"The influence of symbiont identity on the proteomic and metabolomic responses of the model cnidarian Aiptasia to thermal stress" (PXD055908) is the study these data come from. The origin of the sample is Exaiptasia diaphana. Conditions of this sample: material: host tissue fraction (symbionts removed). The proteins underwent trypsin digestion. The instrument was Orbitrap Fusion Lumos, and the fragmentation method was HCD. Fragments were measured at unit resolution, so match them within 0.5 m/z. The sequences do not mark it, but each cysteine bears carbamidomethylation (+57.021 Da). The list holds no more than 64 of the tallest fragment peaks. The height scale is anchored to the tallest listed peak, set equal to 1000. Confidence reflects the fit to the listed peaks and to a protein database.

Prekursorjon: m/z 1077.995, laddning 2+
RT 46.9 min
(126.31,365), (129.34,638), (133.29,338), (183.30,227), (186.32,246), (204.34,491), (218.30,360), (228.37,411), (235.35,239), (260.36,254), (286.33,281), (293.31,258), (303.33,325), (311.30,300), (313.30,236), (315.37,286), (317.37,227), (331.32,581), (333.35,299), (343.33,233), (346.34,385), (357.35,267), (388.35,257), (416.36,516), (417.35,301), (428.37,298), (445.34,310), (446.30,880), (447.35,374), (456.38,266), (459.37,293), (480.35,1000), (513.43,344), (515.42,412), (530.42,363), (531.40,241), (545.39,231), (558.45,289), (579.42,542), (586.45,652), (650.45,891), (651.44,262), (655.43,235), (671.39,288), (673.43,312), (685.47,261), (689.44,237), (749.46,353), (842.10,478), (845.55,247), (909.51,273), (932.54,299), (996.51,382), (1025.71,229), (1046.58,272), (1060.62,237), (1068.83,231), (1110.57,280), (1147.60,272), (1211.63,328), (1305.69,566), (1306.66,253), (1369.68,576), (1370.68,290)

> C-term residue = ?
Lysine (K)

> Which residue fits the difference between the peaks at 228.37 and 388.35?
The gap equals 159.98 and corresponds to cysteine (C) with carbamidomethylation, which has a residue mass of 160.03.

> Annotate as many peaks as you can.
- 129.34: b2
- 186.32: y2-H2O
- 204.34: y2
- 228.37: b3
- 315.37: y3-H2O
- 333.35: y3
- 388.35: b4
- 445.34: b5
- 480.35: y4
- 530.42: a6
- 558.45: b6
- 579.42: y5
- 650.45: y6
- 651.44: y6 isotope
- 655.43: b7-H2O
- 673.43: b7
- 685.47: y13++
- 749.46: y7
- 909.51: y8
- 996.51: y9
- 1110.57: y10
- 1211.63: y11
- 1369.68: y13
- 1370.68: y13 isotope

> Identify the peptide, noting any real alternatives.
* GAVCGIDLGTTNSCVAVM(ox)EGK: 0.99

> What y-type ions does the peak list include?
y2, y3, y4, y5, y6, y7, y8, y9, y10, y11 and y13.

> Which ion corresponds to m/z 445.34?
You are looking at b5 at m/z 445.34, which corresponds to the first 5 residues (GAVCG), charge 1+.

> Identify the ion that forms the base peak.
m/z 480.35 represents y4, namely the last 4 residues (MEGK), charge 1+.

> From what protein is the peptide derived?
Stress-70 protein, mitochondrial (A0A913WPM3), residues 59 to 79.